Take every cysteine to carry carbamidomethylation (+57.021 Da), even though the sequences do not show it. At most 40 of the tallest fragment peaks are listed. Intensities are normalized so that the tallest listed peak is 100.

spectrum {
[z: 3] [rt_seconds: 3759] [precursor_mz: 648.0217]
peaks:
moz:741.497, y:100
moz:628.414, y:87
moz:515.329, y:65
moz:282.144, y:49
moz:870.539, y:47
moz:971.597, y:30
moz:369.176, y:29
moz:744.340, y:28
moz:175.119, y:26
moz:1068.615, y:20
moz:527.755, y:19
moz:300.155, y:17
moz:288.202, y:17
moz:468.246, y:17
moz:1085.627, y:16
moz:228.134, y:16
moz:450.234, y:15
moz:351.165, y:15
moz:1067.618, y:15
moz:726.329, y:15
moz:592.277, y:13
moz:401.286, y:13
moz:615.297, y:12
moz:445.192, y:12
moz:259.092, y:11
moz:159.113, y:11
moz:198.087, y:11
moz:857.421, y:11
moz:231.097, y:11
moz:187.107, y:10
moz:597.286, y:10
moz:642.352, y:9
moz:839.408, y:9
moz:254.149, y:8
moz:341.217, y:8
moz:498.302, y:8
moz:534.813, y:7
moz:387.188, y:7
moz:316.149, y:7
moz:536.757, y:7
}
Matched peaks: 175.119 (y1) | 288.202 (y2) | 401.286 (y3) | 515.329 (y4) | 628.414 (y5) | 741.497 (y6) | 870.539 (y7) | 1085.627 (y9) | 300.155 (b2) | 387.188 (b3) | 615.297 (b5) | 744.340 (b6) | 857.421 (b7) | 536.757 (b9++) | 498.302 (y4-NH3) | 1067.618 (y9-H2O) | 282.144 (b2-H2O) | 369.176 (b3-H2O) | 468.246 (b4-H2O) | 597.286 (b5-H2O) | 726.329 (b6-H2O) | 839.408 (b7-H2O) | 527.755 (b9-H2O++) | 592.277 (b10-H2O++) | 159.113 (internal SV-CO) | 187.107 (internal SV) | 228.134 (internal LN) | 231.097 (internal TE) | 259.092 (internal EE) | 316.149 (internal SVE) | 341.217 (internal LLN) | 445.192 (internal SVEE)
Interpretation: (ac)-EKSVEELNTELLNLLR (prob. 0.55); EK(ac)SVEELNTELLNLLR (prob. 0.30)
Observed mass: 1941.043 Da

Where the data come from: Experimental condition: method: data-dependent acquisition. Proteolysis: trypsin. Fragmentation used: HCD.